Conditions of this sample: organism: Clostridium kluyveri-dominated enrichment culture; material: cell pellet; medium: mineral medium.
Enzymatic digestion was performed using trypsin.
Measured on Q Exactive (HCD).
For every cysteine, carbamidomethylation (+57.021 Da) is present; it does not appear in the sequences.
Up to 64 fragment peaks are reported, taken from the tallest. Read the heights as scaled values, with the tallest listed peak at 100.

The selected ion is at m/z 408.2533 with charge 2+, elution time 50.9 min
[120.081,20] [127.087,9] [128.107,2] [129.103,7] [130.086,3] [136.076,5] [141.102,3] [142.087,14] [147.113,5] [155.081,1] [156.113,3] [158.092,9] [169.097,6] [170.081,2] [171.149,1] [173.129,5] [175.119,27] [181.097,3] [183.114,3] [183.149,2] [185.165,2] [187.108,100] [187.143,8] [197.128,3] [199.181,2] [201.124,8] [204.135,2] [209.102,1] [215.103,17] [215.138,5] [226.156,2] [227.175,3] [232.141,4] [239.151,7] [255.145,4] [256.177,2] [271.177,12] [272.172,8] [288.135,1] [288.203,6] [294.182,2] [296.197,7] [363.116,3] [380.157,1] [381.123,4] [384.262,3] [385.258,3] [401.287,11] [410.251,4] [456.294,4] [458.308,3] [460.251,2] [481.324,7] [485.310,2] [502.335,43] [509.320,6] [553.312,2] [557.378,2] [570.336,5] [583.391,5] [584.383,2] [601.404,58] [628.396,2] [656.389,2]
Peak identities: y1-NH3 (158.09); internal VT-CO (173.13); y1 (175.12); internal VT-H2O (183.11); a2 (187.11); internal TI-CO (187.14); internal TI-H2O (197.13); internal IL-CO (199.18); internal VT (201.12); b2 (215.10); internal TI (215.14); internal IL (227.18); y2-NH3 (271.18); y2 (288.20); y3-NH3 (384.26); y3 (401.29); y4-NH3 (485.31); y4 (502.34); y5-H2O (583.39); y5-NH3 (584.38); y5 (601.40)
Candidate sequences:
1) DVVTILR (very high)
Mods: none | Formula: C36H66N10O11 | Calculated mass: 814.4913 Da | Mass error: +1.0 ppm | Matched intensity: 65% | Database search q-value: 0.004